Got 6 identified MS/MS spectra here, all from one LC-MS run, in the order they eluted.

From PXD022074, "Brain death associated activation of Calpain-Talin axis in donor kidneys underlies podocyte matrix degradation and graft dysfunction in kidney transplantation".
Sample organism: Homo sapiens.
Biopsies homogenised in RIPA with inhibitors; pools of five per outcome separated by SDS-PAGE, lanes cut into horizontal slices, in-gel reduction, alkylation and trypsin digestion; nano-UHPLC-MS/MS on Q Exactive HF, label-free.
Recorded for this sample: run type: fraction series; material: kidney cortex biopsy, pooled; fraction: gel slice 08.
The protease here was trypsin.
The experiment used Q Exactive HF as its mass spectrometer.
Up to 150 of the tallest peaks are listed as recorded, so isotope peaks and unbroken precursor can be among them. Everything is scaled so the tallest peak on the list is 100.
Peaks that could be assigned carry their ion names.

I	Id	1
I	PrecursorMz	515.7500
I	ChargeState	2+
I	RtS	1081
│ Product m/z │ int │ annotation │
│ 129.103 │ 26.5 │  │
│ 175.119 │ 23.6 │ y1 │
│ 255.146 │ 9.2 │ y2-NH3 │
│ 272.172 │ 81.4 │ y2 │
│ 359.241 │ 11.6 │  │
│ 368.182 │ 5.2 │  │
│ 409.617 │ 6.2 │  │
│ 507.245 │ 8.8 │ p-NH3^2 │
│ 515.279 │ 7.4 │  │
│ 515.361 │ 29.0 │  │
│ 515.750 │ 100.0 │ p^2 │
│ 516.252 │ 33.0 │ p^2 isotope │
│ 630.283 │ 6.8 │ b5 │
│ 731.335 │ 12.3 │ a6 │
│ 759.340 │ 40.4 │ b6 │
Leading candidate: RESQEEPR
Estimated confidence: good

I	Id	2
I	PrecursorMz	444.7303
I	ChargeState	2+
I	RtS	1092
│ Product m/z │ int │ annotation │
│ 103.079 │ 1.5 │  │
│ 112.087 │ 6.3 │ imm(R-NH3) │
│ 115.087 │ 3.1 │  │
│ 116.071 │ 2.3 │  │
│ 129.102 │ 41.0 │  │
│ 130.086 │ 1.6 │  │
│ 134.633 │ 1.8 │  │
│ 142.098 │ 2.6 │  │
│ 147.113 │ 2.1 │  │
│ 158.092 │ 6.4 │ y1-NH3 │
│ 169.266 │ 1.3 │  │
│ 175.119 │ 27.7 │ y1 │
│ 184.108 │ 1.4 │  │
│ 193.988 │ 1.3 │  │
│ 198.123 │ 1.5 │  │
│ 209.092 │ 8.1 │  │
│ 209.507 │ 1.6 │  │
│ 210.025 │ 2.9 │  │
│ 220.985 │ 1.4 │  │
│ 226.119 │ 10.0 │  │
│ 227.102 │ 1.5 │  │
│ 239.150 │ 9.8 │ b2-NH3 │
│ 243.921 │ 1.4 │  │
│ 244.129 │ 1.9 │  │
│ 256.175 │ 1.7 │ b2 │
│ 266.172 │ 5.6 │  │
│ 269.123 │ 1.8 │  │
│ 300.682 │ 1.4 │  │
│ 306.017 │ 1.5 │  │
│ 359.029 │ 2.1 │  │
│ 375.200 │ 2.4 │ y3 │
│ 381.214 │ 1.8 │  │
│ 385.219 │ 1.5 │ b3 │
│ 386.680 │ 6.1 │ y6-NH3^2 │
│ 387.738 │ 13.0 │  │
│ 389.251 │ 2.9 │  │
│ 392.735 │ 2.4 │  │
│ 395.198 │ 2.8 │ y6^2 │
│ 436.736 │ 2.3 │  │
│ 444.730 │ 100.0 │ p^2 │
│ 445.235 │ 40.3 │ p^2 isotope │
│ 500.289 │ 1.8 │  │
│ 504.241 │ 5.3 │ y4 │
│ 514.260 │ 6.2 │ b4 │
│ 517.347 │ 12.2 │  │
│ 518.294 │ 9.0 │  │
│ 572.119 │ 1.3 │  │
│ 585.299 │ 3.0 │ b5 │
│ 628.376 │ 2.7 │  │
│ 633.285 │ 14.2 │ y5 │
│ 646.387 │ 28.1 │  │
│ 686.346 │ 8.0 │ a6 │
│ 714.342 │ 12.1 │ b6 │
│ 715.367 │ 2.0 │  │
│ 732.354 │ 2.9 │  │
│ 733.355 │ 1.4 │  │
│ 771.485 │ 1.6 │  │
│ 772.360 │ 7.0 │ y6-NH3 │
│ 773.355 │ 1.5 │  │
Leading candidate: VREEAER
Estimated confidence: firm

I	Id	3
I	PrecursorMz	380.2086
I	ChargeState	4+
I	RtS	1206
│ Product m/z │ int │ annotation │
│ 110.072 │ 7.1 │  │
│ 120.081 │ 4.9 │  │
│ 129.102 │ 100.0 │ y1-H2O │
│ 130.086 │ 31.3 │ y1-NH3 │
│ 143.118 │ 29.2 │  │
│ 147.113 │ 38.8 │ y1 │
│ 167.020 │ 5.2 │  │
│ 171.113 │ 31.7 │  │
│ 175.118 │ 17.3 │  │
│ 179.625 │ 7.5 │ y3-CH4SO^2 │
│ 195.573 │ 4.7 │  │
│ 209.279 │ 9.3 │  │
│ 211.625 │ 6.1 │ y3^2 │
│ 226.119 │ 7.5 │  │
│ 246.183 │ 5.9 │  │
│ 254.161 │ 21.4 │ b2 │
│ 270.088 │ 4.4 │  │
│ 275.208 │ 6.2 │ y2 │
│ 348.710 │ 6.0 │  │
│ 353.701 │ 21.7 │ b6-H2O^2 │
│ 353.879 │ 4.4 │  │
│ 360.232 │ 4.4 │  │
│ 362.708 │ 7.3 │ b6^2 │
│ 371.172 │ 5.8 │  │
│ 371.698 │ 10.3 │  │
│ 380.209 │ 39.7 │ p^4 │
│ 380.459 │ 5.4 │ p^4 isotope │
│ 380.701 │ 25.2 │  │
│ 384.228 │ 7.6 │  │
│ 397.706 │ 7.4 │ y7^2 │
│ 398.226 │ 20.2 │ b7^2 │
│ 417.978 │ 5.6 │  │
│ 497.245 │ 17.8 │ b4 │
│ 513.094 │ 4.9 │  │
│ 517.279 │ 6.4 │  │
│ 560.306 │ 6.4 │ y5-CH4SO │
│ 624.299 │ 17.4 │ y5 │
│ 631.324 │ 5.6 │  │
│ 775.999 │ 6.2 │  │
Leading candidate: RPQDKVAVSDM(+15.99)KK
Estimated confidence: firm

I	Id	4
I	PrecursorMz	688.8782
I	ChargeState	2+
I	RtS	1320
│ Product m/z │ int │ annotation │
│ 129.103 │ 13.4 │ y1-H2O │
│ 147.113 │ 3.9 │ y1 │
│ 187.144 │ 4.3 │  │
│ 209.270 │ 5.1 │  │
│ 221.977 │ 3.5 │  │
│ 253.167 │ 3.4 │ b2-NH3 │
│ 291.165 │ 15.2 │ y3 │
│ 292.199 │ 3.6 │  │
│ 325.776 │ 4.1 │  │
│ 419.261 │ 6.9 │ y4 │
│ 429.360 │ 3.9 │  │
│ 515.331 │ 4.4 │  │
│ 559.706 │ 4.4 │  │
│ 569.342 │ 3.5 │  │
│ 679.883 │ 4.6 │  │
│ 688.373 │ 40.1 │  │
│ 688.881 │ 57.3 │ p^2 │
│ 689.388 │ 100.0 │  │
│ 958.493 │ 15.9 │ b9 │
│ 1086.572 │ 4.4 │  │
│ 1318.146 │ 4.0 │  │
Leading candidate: IRLSTNSADKGSK
Estimated confidence: good

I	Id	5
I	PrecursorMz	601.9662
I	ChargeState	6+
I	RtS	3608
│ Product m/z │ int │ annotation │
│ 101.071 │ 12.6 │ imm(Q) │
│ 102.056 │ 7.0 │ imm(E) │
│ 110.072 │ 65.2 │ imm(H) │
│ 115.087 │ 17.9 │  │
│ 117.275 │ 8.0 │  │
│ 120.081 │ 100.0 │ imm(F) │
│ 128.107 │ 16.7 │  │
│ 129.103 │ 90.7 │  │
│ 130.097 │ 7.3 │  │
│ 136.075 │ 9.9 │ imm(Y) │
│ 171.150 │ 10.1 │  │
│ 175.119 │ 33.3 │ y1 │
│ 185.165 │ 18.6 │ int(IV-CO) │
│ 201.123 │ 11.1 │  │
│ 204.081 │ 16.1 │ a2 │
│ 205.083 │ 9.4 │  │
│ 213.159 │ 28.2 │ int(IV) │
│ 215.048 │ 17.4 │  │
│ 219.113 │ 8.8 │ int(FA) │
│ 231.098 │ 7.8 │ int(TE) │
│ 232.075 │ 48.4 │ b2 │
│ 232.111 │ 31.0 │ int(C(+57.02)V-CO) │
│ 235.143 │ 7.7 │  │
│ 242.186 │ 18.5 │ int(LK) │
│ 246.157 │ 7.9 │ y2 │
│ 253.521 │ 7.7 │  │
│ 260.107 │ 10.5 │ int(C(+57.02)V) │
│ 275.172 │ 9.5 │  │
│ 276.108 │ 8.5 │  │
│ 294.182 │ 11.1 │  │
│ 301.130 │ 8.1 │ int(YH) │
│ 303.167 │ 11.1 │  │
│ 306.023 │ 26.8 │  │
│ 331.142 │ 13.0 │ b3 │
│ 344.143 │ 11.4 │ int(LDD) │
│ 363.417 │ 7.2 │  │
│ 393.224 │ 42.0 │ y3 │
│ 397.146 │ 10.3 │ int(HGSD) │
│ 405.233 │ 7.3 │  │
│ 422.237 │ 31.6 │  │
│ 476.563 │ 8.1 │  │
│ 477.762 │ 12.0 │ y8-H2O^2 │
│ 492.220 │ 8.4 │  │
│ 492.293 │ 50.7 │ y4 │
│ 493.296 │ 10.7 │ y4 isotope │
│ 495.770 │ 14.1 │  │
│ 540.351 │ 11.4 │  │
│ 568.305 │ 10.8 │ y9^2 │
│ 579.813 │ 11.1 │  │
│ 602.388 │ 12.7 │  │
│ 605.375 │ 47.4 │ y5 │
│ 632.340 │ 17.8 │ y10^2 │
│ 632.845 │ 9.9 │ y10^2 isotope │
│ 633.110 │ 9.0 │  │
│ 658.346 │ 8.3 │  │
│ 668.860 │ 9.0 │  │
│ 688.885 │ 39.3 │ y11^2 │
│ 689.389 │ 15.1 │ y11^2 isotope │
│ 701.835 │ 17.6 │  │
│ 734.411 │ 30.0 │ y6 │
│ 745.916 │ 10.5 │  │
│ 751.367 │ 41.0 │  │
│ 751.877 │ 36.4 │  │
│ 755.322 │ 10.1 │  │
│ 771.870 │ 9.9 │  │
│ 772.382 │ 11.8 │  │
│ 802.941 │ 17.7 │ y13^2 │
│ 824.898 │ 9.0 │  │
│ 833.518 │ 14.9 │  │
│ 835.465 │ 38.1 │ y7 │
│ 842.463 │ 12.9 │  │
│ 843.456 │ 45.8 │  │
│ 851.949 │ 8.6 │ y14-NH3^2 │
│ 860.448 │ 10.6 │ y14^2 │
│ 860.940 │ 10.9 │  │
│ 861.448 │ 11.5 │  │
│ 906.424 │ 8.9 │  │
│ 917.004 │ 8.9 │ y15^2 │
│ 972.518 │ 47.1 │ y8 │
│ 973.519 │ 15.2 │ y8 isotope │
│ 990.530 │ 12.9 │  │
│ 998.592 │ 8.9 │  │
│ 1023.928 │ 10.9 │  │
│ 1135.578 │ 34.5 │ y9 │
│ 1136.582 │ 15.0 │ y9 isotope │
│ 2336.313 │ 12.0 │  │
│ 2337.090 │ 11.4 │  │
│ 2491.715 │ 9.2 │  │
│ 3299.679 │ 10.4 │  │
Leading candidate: AC(+57.02)VVHGSDLKDM(+15.99)TSEQLDDILKYHTEIVFAR
Estimated confidence: firm

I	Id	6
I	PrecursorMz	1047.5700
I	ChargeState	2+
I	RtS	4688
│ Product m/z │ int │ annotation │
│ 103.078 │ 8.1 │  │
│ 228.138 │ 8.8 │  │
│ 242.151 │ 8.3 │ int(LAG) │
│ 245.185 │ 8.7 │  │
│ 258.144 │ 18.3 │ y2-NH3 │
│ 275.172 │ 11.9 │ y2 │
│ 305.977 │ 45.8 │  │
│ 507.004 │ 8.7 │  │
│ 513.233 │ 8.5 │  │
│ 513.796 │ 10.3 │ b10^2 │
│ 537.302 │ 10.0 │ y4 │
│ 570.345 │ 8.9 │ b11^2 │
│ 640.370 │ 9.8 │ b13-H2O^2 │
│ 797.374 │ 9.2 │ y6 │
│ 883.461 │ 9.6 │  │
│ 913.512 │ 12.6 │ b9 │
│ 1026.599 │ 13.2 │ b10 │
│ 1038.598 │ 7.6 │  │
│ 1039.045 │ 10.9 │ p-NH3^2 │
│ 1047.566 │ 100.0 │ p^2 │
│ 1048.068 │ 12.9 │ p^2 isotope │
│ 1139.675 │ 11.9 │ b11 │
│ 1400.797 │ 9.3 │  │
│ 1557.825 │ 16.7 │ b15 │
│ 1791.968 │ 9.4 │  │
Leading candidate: RSIVSELAGLLSAMEYVQK
Estimated confidence: good